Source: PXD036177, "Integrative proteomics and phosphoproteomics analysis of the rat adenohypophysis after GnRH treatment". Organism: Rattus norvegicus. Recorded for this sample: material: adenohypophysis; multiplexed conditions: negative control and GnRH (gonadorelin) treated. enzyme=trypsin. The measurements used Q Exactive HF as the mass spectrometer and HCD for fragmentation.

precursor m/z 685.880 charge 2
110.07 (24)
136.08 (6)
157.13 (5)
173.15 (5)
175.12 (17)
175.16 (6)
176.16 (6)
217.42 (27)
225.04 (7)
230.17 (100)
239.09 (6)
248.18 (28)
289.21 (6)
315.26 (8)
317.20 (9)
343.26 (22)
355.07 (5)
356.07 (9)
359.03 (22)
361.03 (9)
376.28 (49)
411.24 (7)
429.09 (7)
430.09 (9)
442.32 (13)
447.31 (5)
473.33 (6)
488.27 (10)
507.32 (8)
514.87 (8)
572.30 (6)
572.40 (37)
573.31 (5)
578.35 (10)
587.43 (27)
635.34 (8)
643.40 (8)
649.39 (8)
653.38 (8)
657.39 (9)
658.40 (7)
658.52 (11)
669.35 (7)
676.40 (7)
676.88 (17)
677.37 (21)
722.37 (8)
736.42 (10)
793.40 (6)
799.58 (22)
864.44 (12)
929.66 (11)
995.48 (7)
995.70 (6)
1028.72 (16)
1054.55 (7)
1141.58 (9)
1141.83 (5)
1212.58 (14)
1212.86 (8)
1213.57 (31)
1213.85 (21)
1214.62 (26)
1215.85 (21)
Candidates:
1. [+229.1629]-SGNFSAAMK[+229.1629] [0.99]
Mods: a TMT 6/10/11-plex tag on the N-terminus and a TMT 6/10/11-plex tag on K9
Calculated mass: 1369.7430 Da
Cleavages seen: 7 of 8
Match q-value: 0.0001
From protein: Protein SON (Son, F1MAQ7)
Measured neutral mass: 1369.745 Da
Residues whose order the peaks leave open: G2-N3
Fragment annotation: 230.17 [tag ion], 289.21 [a1], 317.20 [b1], 376.28 [y1], 488.27 [b3], 507.32 [y2], 578.35 [y3], 635.34 [b4], 649.39 [y4], 676.88 [prec-18^2], 677.37 [prec-17^2], 722.37 [b5], 736.42 [y5], 793.40 [b6], 864.44 [b7], 995.48 [b8], 1054.55 [y8]